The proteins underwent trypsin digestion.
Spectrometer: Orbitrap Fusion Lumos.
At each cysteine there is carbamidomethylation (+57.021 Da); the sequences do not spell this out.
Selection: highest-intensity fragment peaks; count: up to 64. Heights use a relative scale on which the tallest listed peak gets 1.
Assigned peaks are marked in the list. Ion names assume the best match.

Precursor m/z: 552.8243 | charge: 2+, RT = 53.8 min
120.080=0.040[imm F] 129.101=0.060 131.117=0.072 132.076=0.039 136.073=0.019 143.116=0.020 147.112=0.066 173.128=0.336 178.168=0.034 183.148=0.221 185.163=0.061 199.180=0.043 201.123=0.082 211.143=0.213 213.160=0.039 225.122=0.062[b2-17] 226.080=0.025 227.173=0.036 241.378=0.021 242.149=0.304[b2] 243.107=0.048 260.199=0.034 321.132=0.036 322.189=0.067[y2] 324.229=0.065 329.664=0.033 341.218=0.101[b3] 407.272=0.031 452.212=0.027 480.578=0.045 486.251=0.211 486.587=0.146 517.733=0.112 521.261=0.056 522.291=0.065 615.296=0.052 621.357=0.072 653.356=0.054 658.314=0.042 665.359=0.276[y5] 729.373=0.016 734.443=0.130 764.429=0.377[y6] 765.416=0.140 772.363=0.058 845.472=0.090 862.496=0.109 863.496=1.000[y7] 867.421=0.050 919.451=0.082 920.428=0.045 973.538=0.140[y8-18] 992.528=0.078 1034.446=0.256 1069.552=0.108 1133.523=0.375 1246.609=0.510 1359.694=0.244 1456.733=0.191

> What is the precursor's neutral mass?
The m/z less the proton mass (1.00728), all multiplied by 2, is 1103.634 Da.

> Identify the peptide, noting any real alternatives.
1) LQVVLTEFR | 0.95